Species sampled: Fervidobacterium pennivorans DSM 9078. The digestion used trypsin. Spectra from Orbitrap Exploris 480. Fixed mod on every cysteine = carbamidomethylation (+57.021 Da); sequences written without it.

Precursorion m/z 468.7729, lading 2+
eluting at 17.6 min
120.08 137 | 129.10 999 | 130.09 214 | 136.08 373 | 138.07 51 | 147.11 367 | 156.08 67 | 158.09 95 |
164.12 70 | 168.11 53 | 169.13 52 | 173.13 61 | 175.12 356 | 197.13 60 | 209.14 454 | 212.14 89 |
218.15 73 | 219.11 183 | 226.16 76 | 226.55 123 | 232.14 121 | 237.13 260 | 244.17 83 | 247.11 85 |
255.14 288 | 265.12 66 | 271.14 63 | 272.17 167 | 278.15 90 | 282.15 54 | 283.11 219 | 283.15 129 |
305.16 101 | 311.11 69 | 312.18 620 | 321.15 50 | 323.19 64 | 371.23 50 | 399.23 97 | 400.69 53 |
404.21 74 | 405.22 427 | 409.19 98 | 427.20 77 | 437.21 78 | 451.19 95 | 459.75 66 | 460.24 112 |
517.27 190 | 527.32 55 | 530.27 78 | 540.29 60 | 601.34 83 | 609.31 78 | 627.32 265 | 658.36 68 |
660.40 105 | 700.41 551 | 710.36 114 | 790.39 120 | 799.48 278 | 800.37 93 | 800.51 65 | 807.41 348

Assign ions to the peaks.
700.41 is y6+ | 209.14 is a2+ | 175.12 is y1+ | 799.48 is y7+ | 237.13 is b2+ | 158.09 is y1-NH3+ | 601.34 is y5+

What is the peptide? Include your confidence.
HVVNAQLR (secure)

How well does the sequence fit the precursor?
From the calculated m/z, 468.7723, an error of +1.2 ppm follows.

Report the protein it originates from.
Large ribosomal subunit protein bL25 (rplY, H9UBV0), residues 3 to 10.

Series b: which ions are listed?
b2.

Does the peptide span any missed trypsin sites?
No, none.